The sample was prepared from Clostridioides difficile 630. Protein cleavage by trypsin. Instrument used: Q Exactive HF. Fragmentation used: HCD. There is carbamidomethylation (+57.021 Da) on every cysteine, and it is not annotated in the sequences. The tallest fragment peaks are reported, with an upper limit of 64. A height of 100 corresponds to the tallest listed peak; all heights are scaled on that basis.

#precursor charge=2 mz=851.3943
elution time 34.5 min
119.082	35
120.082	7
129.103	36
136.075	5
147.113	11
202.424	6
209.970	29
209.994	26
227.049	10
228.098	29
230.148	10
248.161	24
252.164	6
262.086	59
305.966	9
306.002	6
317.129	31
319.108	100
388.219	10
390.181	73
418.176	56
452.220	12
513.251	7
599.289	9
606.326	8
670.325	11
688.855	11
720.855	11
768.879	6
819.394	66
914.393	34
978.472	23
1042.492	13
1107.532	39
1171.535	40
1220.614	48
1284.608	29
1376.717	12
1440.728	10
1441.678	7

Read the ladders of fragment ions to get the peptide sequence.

The precursor at m/z 851.3943, charge 2+, has a neutral mass of 1700.774 Da.

y-ion series, C-terminus onward, starting at 19.018 (water plus a proton):
y1 147.113: +128.095 = K
y2 248.161: +101.048 = T
y4 452.220: +204.059 = a gap that may be G + M(+15.99) (this step gives no order)
y5 599.289: +147.069 = F
y6 670.325: +71.036 = A
y8 914.393: +244.068 = a gap that may be D + E (this step gives no order)
y9 1042.492: +128.099 = K
y10 1171.535: +129.043 = E
y11 1284.608: +113.073 = L/I
Going from the last y ion to the whole peptide (MH+): 417.17 = residues not identified by this step

b fragments, read from the N-terminus, starting with one proton (1.007):
b2 262.086: +261.079 = a gap that may be C(+57.02) + T, or M(+15.99) + N (this step gives no order)
b3 319.108: +57.022 = G
b4 418.176: +99.068 = V

What the steps support is (261.079 Da)GVLEK(244.068 Da)AF(204.059 Da)TK; they leave the rest open. Leu and Ile weigh the same, so both are written L.

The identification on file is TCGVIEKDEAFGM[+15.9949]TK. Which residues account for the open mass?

The gap of 261.079 is TC[+57.0215], calculated 261.078.
The gap of 244.068 is DE, calculated 244.070.
The gap of 204.059 is GM[+15.9949], calculated 204.057.
Its calculated mass is 1700.775 Da, and the precursor gives 1700.774.

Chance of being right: 0.99
Fragment assignments: 147.113 y1, 248.161 y2, 452.220 y4, 599.289 y5, 670.325 y6, 914.393 y8, 1042.492 y9, 1171.535 y10, 1284.608 y11, 720.855 y13(2+), 262.086 b2, 319.108 b3, 418.176 b4, 129.103 y1-H2O, 230.148 y2-H2O, 388.219 y4-CH4SO, 606.326 y6-CH4SO, 1107.532 y10-CH4SO, 1220.614 y11-CH4SO, 1376.717 y13-CH4SO, 688.855 y13-CH4SO(2+), 513.251 b5-H2O, 390.181 a4, 819.394 prec-CH4SO(2+), 317.129 internal-CGV, 120.082 imm F